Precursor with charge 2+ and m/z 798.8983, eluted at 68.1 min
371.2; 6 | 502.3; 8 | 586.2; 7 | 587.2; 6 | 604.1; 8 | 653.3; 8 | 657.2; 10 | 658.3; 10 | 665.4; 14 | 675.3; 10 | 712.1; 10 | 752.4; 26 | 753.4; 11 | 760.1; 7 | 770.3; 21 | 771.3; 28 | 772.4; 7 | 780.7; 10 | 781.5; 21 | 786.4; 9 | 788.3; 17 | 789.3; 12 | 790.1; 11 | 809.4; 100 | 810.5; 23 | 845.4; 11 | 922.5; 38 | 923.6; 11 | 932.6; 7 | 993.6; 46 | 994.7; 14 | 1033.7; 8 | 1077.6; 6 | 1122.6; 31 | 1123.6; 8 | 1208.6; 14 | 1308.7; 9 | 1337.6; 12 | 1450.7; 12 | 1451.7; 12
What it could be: {"SSNWEALGSYLEIK": "99%"}
PTMs: none; Chemical formula: C72H109N17O24; Theoretical neutral mass: 1595.7831 Da; Precursor mass error: -0.7 ppm; Bonds covered: 12 of 13; Neutral mass: 1595.782 Da
Fragment matches: y7 at 809.4; y9 at 993.6; y8 at 922.5; y10 at 1122.6; b7-NH3 at 771.3; y6 at 752.4; y7 isotope at 810.5; b7-H2O at 770.3; b7 at 788.3; b11 at 1208.6; y5 at 665.4; y9 isotope at 994.7; b13 at 1450.7; b12 at 1337.6; b13 isotope at 1451.7; y8 isotope at 923.6; y6 isotope at 753.4; b8 at 845.4; b6 at 675.3; b6-NH3 at 658.3; b6-H2O at 657.2; y12^2+ at 712.1; y11 at 1308.7; y10 isotope at 1123.6; y4 at 502.3; b5 at 604.1; b7-NH3 isotope at 772.4; b9 at 932.6; b5-H2O at 586.2; b10-H2O at 1077.6; y3-H2O at 371.2

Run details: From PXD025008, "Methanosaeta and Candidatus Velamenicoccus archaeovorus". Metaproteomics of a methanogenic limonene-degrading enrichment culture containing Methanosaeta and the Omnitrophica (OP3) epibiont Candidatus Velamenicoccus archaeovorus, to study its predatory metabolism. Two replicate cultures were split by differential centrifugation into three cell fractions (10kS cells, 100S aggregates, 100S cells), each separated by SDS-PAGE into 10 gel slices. Recorded for this sample: run type: fraction series; organism: Methanosaeta and Candidatus Velamenicoccus archaeovorus (enrichment culture); material: cells; medium: methanogenic medium with limonene as carbon source; fraction: gel slice 10. Proteolysis was carried out with trypsin. The spectra come from LTQ Orbitrap Velos, and fragmentation was by CID. Fragment tolerance: 0.5 m/z.